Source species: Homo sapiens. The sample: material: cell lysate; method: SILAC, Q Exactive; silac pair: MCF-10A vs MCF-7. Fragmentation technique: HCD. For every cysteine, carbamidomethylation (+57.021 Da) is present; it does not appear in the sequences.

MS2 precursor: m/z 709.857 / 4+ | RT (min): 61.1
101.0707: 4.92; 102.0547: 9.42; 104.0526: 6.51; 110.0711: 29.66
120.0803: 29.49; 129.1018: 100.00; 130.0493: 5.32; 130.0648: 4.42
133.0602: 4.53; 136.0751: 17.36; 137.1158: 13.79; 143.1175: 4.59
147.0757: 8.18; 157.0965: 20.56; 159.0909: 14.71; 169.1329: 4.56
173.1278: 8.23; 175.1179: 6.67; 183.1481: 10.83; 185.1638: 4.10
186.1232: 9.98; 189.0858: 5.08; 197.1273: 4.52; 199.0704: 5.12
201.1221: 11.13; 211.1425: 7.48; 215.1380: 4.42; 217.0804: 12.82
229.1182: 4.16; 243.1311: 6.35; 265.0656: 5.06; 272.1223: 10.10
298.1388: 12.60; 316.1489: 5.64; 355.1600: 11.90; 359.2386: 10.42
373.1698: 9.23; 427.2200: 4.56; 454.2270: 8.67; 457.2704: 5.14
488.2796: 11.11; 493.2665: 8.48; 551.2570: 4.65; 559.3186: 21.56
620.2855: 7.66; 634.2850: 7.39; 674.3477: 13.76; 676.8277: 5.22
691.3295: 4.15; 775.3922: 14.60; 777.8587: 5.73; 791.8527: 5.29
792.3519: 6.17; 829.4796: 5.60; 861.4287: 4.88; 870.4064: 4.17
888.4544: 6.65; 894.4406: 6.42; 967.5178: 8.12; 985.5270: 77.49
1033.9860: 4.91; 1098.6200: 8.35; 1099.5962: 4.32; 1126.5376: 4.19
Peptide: GVDTVLGKSEEWADNHLPLTDAELAR
Est. probability: 99%
Lower-ranked matches: none found
Modifications: none; Formula: C123H194N34O43; Calculated mass: 2835.4039 Da; Bond coverage: 13 of 25; From protein: Perilipin-3 (PLIN3, O60664); Location: 188-213; Species: Homo sapiens; Neutral mass: 2835.399 Da; Order not fixed by the main ion series: G1-V2, V5-L6, G7-K8, S9-E11, W12-L17, P18-L19, L24-A25
Annotation: a2+ (129.1018); y9+ (985.5270); imm H (110.0711); y5+ (559.3186); b2+ (157.0965); imm W (159.0909); y7+ (775.3922); y6+ (674.3477); internal-DT (217.0804); internal-VDT-H2O (298.1388); b4-H2O+ (355.1600); internal-TV (201.1221); y4+ (488.2796); internal-LP-CO (183.1481); y3+ (359.2386); b3+ (272.1223); internal-GK (186.1232); imm E (102.0547); b4+ (373.1698); b5-H2O+ (454.2270); y9++ (493.2665); internal-TV-CO (173.1278); y9-H2O+ (967.5178); internal-LP (211.1425); y1+ (175.1179); internal-EL (243.1311); internal-VDT (316.1489); internal-DT-H2O (199.0704); internal-DT-CO (189.0858); y18++ (1033.9860); y15++ (861.4287); internal-PLTD (427.2200); internal-LT-H2O (197.1273); internal-LT (215.1380); y20++ (1126.5376)